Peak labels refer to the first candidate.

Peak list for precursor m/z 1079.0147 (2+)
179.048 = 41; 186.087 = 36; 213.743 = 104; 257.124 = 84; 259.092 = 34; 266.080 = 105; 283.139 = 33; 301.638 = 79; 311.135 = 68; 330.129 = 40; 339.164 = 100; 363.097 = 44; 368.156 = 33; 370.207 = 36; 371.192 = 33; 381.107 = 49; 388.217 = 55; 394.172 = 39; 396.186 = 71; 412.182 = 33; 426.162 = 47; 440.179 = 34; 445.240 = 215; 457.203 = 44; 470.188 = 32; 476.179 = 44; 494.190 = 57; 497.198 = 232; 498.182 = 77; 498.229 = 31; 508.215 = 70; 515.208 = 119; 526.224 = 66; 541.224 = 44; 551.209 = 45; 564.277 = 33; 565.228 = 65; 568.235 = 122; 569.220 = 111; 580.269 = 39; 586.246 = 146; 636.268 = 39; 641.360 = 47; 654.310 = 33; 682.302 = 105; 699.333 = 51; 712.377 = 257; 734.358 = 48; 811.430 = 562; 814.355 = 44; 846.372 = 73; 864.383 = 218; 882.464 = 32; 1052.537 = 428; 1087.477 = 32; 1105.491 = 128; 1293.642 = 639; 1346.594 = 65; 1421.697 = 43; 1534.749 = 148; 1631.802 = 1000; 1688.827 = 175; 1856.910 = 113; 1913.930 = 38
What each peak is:
ion	m/z
y4	388.217
y5	445.240
y7	641.360
y9	811.430
y10	882.464
y12	1052.537
y15	1293.642
y17	1421.697
y18	1534.749
y19	1631.802
y20	1688.827
y22	1856.910
y23	1913.930
b7	526.224
b11	864.383
b14	1105.491
b17	1346.594
y4-H2O	370.207
y4-NH3	371.192
b7-H2O	508.215
b11-H2O	846.372
b14-H2O	1087.477
a7	498.229
int. GGPA	283.139
int. AGPP(ox)	339.164
int. P(ox)GAP(ox)G	412.182
Top hit: GEGGPAGPP(ox)GAP(ox)GAP(ox)GAP(ox)GPVGP(ox)AGK
Confidence: likely

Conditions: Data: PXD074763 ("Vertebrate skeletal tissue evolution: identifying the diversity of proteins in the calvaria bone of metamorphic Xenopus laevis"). The biological material was derived from Xenopus laevis. Conditions of this sample: material: calvaria bone (frontoparietal); time: stage NF60 (metamorphic tadpole). The peptides come from proteins digested with trypsin. Measured on Q Exactive HF-X. Multiply charged fragments may be listed at their singly charged m/z, since the data were charge-deconvoluted.